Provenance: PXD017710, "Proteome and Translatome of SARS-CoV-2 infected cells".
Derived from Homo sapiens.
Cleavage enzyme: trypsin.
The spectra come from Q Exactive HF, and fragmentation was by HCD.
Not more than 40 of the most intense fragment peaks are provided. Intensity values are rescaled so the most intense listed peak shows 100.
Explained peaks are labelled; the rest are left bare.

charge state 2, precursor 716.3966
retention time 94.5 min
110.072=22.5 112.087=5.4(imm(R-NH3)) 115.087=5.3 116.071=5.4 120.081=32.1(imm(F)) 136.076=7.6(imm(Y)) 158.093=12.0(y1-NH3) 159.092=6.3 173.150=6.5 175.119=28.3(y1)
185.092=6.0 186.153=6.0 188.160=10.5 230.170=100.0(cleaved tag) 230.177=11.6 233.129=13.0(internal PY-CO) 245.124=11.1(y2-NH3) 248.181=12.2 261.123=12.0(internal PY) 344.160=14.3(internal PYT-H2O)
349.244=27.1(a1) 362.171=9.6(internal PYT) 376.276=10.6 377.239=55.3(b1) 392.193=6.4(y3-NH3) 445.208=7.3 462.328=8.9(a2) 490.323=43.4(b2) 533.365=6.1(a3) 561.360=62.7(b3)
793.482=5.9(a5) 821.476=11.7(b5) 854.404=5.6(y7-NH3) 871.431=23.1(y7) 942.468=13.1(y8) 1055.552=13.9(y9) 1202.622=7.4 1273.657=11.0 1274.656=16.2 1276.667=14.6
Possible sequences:
- (tmt)-FLAPYTTFSR (secure)
Mods: a TMT 6/10/11-plex tag on the N-terminus; Error: +1.8 ppm; Bond coverage: 5 of 9; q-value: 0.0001; From protein: Proteasomal ATPase-associated factor 1 (PAAF1, Q9BRP4); Residues: 80-89